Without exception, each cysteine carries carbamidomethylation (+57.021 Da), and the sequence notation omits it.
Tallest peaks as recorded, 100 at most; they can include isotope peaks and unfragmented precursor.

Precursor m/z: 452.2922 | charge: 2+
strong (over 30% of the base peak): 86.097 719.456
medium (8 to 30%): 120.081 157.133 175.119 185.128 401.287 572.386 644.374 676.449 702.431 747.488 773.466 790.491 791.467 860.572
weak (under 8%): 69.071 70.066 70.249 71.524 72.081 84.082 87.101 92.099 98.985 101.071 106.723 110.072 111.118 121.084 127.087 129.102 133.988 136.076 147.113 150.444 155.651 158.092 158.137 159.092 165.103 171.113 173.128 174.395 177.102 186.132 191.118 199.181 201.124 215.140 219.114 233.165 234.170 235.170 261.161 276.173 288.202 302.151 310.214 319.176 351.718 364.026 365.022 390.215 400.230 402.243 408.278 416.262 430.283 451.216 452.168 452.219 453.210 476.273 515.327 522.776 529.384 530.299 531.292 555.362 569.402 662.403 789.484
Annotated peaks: 86.097 [L/I immonium]; 87.101 [L/I immonium isotope]; 120.081 [F immonium]; 121.084 [F immonium isotope]; 157.133 [a2]; 158.092 [y1-NH3]; 158.137 [a2 isotope]; 175.119 [y1]; 185.128 [b2]; 186.132 [b2 isotope]; 191.118 [internal AF-CO]; 219.114 [internal AF]; 288.202 [y2]; 319.176 [internal FK[Carbamyl]]; 351.718 [y5-NH3++]; 390.215 [internal AFK[Carbamyl]]; 401.287 [y3]; 555.362 [y4-NH3]; 572.386 [y4]; 702.431 [y5-NH3]; 719.456 [y5]; 773.466 [y6-NH3]; 790.491 [y6]
Rank 1: IAFK[Carbamyl]IIR - 30%; else LAFK[Carbamyl]LLR - 30%; else LAFK[Carbamyl]LIR - 30%
These differ only by I and L, which have the same mass.

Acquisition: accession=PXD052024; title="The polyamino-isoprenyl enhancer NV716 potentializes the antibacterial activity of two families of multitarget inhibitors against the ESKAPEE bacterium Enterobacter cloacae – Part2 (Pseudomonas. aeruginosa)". The analysed material came from Pseudomonas aeruginosa BWHPSA046. Sample details: strain: PAO1; material: total cell lysate; extract: streptavidin enrichment of desthiobiotin-clicked proteins. Proteolysis was carried out with trypsin. Run on Q Exactive Plus. Fragment m/z values are singly charged equivalents where a charge could be assigned, and as recorded otherwise.